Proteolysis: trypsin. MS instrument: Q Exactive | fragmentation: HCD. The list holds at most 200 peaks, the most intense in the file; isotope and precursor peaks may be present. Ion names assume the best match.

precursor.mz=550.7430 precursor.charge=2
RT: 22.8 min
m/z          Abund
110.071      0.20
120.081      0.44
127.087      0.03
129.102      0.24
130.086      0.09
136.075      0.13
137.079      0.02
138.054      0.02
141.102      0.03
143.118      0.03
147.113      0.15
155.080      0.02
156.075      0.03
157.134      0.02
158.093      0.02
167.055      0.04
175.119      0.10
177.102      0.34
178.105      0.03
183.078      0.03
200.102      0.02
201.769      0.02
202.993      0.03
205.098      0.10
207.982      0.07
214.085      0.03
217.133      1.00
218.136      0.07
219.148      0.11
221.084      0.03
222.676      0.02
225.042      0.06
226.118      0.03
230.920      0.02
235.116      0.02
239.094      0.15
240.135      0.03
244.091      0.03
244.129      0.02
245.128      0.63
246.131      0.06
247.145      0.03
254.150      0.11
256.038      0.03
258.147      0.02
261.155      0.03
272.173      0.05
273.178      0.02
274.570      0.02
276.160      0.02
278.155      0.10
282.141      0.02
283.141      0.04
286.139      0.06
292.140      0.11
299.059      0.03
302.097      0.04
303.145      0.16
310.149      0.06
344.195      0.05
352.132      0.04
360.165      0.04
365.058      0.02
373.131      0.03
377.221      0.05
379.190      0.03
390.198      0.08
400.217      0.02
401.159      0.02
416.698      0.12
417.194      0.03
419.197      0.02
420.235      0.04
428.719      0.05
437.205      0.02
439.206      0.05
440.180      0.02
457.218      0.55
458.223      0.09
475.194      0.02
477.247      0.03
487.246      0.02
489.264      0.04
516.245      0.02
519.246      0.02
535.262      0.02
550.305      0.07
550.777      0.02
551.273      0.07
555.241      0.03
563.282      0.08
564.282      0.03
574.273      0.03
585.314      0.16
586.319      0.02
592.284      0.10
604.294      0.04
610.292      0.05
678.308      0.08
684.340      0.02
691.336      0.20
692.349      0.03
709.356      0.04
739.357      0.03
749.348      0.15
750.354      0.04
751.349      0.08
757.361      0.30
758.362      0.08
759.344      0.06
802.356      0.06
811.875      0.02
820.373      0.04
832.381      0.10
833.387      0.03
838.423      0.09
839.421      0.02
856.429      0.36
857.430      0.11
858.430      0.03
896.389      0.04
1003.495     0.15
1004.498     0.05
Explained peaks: 147.113: y1 +K, 278.155: y2 +M, 377.221: y3 +V, 563.282: y5 +GE, 282.141: y5++, 678.308: y6 +D, 749.348: y7 +A, 896.389: y8 +M[Oxidation], 205.098: b2 +GF, 352.132: b3 +M[Oxidation], 129.102: y1-H2O, 130.086: y1-NH3, 832.381: y8-CH4SO, 440.180: y8-NH3++, 177.102: a2, 120.081: Imm-F, 178.105: a2 13C, 564.282: y5 13C, 750.354: y7 13C, 833.387: y8-CH4SO 13C
Best match: GFM[Oxidation]ADGEVMK
Probability correct: 0.99
Modifications: oxidation on M3
Calculated monoisotopic mass: 1099.4678 Da
Mass error: +3.3 ppm
Bonds covered: 7 of 9
Observed mass: 1099.471 Da